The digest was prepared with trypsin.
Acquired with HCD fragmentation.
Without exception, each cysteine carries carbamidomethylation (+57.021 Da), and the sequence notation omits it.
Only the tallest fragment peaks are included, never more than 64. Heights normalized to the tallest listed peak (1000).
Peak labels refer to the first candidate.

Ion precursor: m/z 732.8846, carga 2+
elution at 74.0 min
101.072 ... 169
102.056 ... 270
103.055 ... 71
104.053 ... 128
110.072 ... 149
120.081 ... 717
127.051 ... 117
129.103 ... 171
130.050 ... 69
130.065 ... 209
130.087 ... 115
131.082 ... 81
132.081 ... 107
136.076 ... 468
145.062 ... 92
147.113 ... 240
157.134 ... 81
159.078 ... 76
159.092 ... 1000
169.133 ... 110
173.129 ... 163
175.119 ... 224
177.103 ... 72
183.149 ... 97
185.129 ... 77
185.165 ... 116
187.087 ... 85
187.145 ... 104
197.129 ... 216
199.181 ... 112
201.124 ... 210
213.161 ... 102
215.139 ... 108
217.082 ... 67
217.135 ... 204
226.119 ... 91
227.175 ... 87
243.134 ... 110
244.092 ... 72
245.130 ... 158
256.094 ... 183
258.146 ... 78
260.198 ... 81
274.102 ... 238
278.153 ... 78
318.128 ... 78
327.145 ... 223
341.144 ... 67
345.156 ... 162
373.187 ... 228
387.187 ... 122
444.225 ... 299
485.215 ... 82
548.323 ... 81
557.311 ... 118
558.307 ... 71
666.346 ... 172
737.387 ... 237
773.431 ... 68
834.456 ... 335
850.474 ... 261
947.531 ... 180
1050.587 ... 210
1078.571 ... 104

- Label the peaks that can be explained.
  147.113 y1 +K | 278.153 y2 +M | 737.387 y6 | 834.456 y7 +P | 947.531 y8 +L | 1078.571 y9 +M | 145.062 b2 +GS | 274.102 b3 +E | 387.187 b4 +L | 129.103 y1-H2O | 130.087 y1-NH3 | 127.051 b2-H2O | 256.094 b3-H2O | 373.187 internal-PFQ | 444.225 internal-PFQA | 557.311 internal-PFQAI | 101.072 immonium Q | 102.056 immonium E | 104.053 immonium M | 120.081 immonium F

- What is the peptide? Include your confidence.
  GSELMLPFQAIMK (0.99)

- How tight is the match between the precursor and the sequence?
  Calculated m/z 732.8831 implies an error of +2.0 ppm.

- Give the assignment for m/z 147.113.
  You are looking at y1 at m/z 147.113, which corresponds to the last residue (K), charge 1+.

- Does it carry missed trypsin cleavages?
  There are none.